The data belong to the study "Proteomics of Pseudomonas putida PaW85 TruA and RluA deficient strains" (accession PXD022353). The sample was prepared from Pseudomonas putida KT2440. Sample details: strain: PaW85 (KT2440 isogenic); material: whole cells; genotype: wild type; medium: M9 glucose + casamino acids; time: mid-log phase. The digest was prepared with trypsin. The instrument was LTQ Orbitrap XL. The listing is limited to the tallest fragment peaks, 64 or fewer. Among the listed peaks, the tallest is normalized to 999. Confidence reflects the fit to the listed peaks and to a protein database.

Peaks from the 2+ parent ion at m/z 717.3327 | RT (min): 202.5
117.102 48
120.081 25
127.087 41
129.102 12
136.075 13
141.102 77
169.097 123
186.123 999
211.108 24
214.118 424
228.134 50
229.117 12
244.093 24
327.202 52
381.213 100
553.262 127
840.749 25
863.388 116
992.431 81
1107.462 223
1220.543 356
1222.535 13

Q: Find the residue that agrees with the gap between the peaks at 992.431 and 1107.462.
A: Gap: 115.031 | Match: aspartate (D) | Residue mass: 115.027

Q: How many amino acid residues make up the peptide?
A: A total of 12 residues.

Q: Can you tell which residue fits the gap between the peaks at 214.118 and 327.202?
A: The residue mass of leucine or isoleucine (L/I) is 113.084, which matches the gap of 113.084.

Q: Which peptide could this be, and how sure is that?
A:
- NVLDEFYGDFSK (confidence 0.99)

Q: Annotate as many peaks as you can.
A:
381.21: y3
553.26: y5
863.39: y7
992.43: y8
1107.46: y9
1220.54: y10
214.12: b2
327.20: b3
129.10: y1-H2O
186.12: a2
229.12: internal LD
120.08: Imm-F
136.08: Imm-Y

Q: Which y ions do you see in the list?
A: y3, y5, y7, y8, y9 and y10.

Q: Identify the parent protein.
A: DNA topoisomerase 1 (topA, Q88KZ9), residues 568 to 579.